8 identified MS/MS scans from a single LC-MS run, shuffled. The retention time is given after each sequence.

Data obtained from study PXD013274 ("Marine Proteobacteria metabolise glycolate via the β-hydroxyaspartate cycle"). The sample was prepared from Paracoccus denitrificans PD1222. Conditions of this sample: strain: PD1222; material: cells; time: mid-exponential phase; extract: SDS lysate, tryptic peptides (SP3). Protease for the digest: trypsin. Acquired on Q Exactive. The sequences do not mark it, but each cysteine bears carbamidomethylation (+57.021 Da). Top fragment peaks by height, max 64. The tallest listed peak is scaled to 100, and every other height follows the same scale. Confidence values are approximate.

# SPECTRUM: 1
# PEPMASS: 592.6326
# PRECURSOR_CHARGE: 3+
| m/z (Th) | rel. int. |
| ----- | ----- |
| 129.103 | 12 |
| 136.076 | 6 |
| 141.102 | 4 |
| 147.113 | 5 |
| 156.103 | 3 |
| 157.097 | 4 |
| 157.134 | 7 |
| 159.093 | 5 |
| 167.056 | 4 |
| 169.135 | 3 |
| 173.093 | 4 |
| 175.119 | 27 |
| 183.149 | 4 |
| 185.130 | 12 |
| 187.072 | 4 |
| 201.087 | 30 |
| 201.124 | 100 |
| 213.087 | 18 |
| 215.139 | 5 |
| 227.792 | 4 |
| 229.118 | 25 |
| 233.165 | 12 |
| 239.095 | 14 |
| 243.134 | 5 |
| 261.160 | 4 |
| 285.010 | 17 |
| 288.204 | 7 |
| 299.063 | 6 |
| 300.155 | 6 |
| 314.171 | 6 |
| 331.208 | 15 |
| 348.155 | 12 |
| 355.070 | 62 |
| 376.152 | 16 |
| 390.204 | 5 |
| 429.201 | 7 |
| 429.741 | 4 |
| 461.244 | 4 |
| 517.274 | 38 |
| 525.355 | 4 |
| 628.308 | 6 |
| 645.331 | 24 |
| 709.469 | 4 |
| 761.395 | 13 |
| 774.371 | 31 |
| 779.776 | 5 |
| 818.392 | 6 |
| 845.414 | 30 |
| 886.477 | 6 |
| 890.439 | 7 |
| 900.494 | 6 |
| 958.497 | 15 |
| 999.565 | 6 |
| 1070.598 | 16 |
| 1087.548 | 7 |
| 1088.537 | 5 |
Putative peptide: DIAEFLELAEQGEGVR (firm, 99%)
Annotated peaks: 129.10 [internal GV-CO]; 157.10 [internal GV]; 157.13 [internal IA-CO]; 173.09 [internal AE-CO]; 175.12 [y1+]; 185.13 [internal IA]; 187.07 [internal GE]; 201.09 [internal AE]; 201.12 [a2+]; 215.14 [internal LE-CO]; 229.12 [b2+]; 233.17 [internal FL-CO]; 243.13 [internal LE]; 261.16 [internal FL]; 300.16 [b3+]; 314.17 [internal IAE]; 331.21 [y3+]; 348.16 [internal AEF]; 390.20 [internal EFL]; 429.20 [b4+]; 517.27 [y5+]; 628.31 [y6-NH3+]; 645.33 [y6+]; 774.37 [y7+]; 818.39 [b7+]; 845.41 [y8+]; 958.50 [y9+]; 1087.55 [y10+]
RT (min): 119.7

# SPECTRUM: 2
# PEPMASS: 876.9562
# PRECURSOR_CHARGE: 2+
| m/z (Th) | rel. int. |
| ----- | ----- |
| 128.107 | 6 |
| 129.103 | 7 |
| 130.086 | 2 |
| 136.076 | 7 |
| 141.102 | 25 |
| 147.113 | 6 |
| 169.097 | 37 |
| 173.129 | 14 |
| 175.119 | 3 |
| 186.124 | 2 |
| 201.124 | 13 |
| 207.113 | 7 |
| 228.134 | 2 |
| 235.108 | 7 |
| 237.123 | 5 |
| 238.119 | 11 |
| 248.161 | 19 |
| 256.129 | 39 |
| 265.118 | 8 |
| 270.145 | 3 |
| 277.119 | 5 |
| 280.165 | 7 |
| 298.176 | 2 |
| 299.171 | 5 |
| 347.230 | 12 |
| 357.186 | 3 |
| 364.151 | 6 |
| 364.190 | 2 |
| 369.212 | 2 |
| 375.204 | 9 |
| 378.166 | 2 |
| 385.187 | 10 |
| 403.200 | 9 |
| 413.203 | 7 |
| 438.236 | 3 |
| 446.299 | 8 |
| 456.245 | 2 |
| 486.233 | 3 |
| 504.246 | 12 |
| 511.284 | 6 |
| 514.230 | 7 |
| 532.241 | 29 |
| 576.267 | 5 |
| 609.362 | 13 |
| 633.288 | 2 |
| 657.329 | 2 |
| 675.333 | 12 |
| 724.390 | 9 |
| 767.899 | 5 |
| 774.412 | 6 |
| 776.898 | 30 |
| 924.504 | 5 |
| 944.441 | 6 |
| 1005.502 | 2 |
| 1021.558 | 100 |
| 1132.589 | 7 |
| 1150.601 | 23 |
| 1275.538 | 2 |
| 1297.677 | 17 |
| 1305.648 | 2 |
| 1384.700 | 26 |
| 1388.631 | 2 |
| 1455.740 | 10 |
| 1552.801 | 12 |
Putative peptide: VTPASFEPSIDYVVTK (firm, 99%)
Annotated peaks: 129.10 [y1-H2O+]; 130.09 [y1-NH3+]; 136.08 [Y immonium]; 141.10 [internal PA-CO]; 147.11 [y1+]; 169.10 [internal PA]; 173.13 [a2+]; 201.12 [b2+]; 207.11 [internal SF-CO]; 235.11 [internal SF]; 238.12 [internal PAS-H2O]; 248.16 [y2+]; 256.13 [internal PAS]; 270.15 [internal TPA]; 277.12 [internal FE]; 280.17 [b3-H2O+]; 298.18 [b3+]; 347.23 [y3+]; 364.15 [internal SFE]; 369.21 [b4+]; 378.17 [internal DYV]; 403.20 [internal PASF]; 413.20 [internal PSID]; 438.24 [b5-H2O+]; 446.30 [y4+]; 456.25 [b5+]; 511.28 [y9++]; 532.24 [internal PASFE]; 576.27 [internal PSIDY]; 609.36 [y5+]; 675.33 [internal PSIDYV]; 724.39 [y6+]; 767.90 [y14-H2O++]; 776.90 [y14++]; 924.50 [y8+]; 1021.56 [y9+]; 1132.59 [y10-H2O+]; 1150.60 [y10+]; 1297.68 [y11+]; 1384.70 [y12+]; 1455.74 [y13+]; 1552.80 [y14+]
RT (min): 84.0

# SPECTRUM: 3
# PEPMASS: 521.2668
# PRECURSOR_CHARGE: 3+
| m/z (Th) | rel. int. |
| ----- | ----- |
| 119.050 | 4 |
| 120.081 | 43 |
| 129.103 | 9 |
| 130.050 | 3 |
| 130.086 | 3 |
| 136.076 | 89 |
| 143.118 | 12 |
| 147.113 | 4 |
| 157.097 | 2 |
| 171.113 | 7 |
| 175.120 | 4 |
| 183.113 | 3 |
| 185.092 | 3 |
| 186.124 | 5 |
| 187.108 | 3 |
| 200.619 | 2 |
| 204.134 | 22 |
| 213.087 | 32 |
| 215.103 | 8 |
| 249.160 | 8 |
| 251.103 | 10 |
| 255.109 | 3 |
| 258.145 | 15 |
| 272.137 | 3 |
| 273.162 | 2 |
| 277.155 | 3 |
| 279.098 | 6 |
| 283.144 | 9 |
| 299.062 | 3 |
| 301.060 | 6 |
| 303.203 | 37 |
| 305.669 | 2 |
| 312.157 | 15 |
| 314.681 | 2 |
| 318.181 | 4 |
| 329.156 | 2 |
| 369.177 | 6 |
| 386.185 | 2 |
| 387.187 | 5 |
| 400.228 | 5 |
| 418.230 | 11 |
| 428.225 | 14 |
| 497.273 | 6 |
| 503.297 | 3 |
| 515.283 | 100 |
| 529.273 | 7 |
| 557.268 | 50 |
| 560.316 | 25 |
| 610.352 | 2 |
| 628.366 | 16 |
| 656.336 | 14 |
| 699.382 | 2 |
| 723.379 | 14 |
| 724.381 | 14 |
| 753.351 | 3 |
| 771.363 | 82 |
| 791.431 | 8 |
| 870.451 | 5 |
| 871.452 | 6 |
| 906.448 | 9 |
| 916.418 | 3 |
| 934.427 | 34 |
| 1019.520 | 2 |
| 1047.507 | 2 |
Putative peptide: DRGVEVDYLPDVGK (firm, 99%)
Annotated peaks: 129.10 [y1-H2O+]; 130.09 [y1-NH3+]; 136.08 [Y immonium]; 147.11 [y1+]; 157.10 [internal GV]; 185.09 [internal PD-CO]; 186.12 [y2-H2O+]; 187.11 [y2-NH3+]; 204.13 [y2+]; 213.09 [internal PD]; 215.10 [internal VD]; 249.16 [internal YL-CO]; 251.10 [internal DY-CO]; 255.11 [b2-NH3+]; 258.15 [y5++]; 272.14 [b2+]; 277.16 [internal YL]; 279.10 [internal DY]; 303.20 [y3+]; 312.16 [internal PDV]; 329.16 [b3+]; 369.18 [internal PDVG]; 386.19 [b7++]; 400.23 [a4+]; 418.23 [y4+]; 428.23 [b4+]; 497.27 [y5-H2O+]; 515.28 [y5+]; 529.27 [a5+]; 557.27 [b5+]; 610.35 [y6-H2O+]; 628.37 [y6+]; 656.34 [b6+]; 753.35 [b7-H2O+]; 771.36 [b7+]; 791.43 [y7+]; 906.45 [y8+]; 916.42 [b8-H2O+]; 934.43 [b8+]; 1019.52 [a9+]; 1047.51 [b9+]
Apparently also in the isolation window: GLFYGGSLAR/2 at m/z 520.78, with 171.11 [b2+]; 175.12 [y1+]; 318.18 [b3+]; 503.30 [y5+]; 560.32 [y6+]; 723.38 [y7+]; 870.45 [y8+]
RT (min): 60.2

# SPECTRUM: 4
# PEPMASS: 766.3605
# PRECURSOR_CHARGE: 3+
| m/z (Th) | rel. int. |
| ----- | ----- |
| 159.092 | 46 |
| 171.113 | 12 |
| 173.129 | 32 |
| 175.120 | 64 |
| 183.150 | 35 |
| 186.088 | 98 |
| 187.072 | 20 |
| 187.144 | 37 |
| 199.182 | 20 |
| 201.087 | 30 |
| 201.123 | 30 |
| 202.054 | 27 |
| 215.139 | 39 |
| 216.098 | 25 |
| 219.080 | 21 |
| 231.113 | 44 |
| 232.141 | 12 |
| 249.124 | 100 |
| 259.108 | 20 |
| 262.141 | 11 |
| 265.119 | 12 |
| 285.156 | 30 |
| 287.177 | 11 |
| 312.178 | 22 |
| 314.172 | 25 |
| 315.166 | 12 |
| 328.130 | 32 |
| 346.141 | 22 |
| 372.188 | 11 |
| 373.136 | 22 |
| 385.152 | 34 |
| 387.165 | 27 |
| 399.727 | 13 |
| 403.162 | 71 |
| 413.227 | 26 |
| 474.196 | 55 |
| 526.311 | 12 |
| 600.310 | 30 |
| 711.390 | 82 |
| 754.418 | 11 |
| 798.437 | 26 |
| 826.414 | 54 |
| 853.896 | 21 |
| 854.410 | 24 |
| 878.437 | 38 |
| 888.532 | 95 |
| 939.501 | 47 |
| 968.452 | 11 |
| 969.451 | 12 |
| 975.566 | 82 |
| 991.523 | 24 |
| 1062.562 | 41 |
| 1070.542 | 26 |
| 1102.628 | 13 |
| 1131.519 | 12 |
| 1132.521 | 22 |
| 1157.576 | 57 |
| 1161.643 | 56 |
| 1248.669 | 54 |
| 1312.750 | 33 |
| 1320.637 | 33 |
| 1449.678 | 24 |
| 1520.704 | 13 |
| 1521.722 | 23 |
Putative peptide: EFSGAVWAEYSMLDGQLTHR (firm, 99%)
Annotated peaks: 159.09 [W immonium]; 175.12 [y1+]; 216.10 [internal SGA]; 249.12 [a2+]; 259.11 [b2-H2O+]; 312.18 [y2+]; 315.17 [internal SGAV]; 346.14 [b3-H2O+]; 387.17 [internal WAE]; 403.16 [b4-H2O+]; 413.23 [y3+]; 474.20 [b5-H2O+]; 526.31 [y4+]; 711.39 [y6+]; 826.41 [y7+]; 853.90 [y14++]; 939.50 [y8+]; 1070.54 [y9+]; 1157.58 [y10+]; 1320.64 [y11+]; 1449.68 [y12+]; 1520.70 [y13+]
Apparently also in the isolation window: ANVSWSPGSLVLFR/2 at m/z 766.92, with 186.09 [b2+]; 285.16 [b3+]; 372.19 [b4+]; 888.53 [y8+]; 975.57 [y9+]; 1161.64 [y10+]; 1248.67 [y11+]
RT (min): 107.6

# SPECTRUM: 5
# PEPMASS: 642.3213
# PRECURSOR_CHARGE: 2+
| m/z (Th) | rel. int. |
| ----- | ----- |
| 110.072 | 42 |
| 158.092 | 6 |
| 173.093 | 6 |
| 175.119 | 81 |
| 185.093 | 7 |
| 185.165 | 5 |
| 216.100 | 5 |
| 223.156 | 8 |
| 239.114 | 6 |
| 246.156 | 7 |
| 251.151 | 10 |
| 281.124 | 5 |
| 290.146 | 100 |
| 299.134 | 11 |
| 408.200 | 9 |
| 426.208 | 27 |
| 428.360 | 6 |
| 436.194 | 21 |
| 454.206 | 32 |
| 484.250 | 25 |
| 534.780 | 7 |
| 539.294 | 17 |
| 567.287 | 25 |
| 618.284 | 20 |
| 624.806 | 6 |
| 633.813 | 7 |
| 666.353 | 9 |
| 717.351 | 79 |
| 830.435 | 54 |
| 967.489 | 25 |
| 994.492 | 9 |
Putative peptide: GGTTHIVNVDDR (firm, 99%)
Annotated peaks: 110.07 [H immonium]; 158.09 [y1-NH3+]; 175.12 [y1+]; 216.10 [b3+]; 223.16 [internal HI-CO]; 239.11 [internal TH]; 251.15 [internal HI]; 290.15 [y2+]; 299.13 [b4-H2O+]; 426.21 [a5+]; 436.19 [b5-H2O+]; 454.21 [b5+]; 484.25 [y8++]; 534.78 [y9++]; 539.29 [a6+]; 567.29 [b6+]; 618.28 [y5+]; 633.81 [precursor-NH3++]; 666.35 [b7+]; 717.35 [y6+]; 830.44 [y7+]; 967.49 [y8+]; 994.49 [b10+]
RT (min): 19.7

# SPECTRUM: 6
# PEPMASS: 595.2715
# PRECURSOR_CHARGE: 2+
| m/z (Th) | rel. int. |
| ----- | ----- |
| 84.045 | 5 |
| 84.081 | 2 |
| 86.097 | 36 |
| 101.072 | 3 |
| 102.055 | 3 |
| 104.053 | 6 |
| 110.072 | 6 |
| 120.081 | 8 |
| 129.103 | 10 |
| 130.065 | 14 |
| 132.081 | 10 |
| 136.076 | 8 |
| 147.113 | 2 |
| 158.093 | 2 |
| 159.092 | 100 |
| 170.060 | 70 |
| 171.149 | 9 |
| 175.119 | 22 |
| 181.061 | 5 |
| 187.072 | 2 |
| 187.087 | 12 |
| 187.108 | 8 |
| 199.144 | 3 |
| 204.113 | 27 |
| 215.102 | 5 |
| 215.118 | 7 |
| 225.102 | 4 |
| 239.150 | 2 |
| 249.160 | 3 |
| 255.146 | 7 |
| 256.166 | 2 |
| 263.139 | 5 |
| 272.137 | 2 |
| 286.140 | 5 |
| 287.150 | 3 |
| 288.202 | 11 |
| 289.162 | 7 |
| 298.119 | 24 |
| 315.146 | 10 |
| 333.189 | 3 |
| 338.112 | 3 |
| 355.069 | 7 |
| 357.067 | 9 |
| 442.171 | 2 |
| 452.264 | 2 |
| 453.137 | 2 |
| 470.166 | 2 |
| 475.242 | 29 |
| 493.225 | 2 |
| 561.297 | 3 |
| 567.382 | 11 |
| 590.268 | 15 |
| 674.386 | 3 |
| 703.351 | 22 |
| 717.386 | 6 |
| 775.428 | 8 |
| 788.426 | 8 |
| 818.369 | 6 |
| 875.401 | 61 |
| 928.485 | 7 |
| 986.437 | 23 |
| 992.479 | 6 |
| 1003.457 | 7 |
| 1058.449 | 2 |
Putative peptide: WQGDIDWNR (firm, 99%)
Annotated peaks: 84.05 [Q-NH3 immonium]; 86.10 [L/I immonium]; 101.07 [Q immonium]; 158.09 [y1-NH3+]; 159.09 [W immonium]; 175.12 [y1+]; 272.14 [y2-NH3+]; 286.14 [internal GDI]; 287.15 [a2+]; 289.16 [y2+]; 298.12 [b2-NH3+]; 315.15 [b2+]; 470.17 [b4-NH3+]; 475.24 [y3+]; 493.23 [y8-H2O++]; 590.27 [y4+]; 703.35 [y5+]; 875.40 [y7+]; 986.44 [y8-NH3+]; 1003.46 [y8+]
RT (min): 52.9

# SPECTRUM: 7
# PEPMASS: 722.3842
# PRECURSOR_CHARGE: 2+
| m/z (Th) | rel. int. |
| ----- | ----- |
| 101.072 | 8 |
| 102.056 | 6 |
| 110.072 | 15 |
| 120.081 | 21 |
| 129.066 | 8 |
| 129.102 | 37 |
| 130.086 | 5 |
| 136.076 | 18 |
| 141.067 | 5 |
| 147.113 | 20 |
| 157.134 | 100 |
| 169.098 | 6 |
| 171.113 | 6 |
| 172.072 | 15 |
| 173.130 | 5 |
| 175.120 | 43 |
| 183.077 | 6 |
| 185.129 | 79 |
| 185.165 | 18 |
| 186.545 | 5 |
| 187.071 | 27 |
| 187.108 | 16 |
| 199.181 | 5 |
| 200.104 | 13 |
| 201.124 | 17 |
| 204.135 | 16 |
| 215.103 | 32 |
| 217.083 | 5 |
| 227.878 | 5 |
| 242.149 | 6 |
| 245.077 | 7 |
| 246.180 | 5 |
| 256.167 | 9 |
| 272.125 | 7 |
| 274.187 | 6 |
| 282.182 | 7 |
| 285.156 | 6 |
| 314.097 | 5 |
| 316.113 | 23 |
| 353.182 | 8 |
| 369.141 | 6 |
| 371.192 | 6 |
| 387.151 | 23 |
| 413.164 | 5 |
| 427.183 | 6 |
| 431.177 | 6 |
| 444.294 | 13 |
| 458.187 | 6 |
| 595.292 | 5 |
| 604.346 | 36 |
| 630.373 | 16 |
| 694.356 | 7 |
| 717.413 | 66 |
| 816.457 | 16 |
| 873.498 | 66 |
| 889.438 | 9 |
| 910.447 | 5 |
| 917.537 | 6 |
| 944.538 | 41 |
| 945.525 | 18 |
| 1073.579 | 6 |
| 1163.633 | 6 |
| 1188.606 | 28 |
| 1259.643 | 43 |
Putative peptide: AIADEAGVSWGLVR (firm, 99%)
Annotated peaks: 101.07 [internal AG-CO]; 102.06 [E immonium]; 129.07 [internal AG]; 157.13 [a2+]; 169.10 [internal VS-H2O]; 171.11 [internal GL]; 175.12 [y1+]; 185.13 [b2+]; 187.07 [internal AD]; 187.11 [internal VS]; 217.08 [internal DE-CO]; 245.08 [internal DE]; 256.17 [b3+]; 274.19 [y2+]; 316.11 [internal ADE]; 353.18 [b4-H2O+]; 371.19 [b4+]; 387.15 [internal ADEA]; 444.29 [y4+]; 630.37 [y5+]; 717.41 [y6+]; 873.50 [y8+]; 944.54 [y9+]; 1073.58 [y10+]; 1188.61 [y11+]; 1259.64 [y12+]
RT (min): 79.2

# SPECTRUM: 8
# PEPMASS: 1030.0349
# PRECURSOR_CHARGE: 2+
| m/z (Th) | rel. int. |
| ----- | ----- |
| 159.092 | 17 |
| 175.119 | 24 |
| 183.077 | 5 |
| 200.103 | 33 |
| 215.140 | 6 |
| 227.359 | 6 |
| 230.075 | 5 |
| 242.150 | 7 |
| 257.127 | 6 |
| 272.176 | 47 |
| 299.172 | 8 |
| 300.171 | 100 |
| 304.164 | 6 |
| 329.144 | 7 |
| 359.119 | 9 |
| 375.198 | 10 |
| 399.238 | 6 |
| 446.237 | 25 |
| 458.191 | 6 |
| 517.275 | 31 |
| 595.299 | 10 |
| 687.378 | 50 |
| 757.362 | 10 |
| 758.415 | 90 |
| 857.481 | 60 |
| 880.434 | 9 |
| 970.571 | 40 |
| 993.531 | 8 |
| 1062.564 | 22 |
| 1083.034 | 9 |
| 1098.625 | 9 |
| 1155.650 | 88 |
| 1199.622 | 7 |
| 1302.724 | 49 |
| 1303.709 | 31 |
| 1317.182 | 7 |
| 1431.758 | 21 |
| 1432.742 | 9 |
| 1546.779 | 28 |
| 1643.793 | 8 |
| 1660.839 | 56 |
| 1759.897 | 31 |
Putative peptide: IWVNDEFGQLVAGLAAAER (firm, 99%)
Annotated peaks: 159.09 [W immonium]; 175.12 [y1+]; 242.15 [internal QL]; 272.18 [a2+]; 299.17 [internal GQL]; 300.17 [b2+]; 304.16 [y2+]; 329.14 [internal VND]; 359.12 [internal NDE]; 375.20 [y3+]; 399.24 [b3+]; 446.24 [y4+]; 458.19 [internal VNDE]; 517.28 [y5+]; 687.38 [y7+]; 757.36 [b6+]; 758.42 [y8+]; 857.48 [y9+]; 970.57 [y10+]; 1098.63 [y11+]; 1155.65 [y12+]; 1302.72 [y13+]; 1431.76 [y14+]; 1546.78 [y15+]; 1643.79 [y16-NH3+]; 1660.84 [y16+]; 1759.90 [y17+]
RT (min): 135.0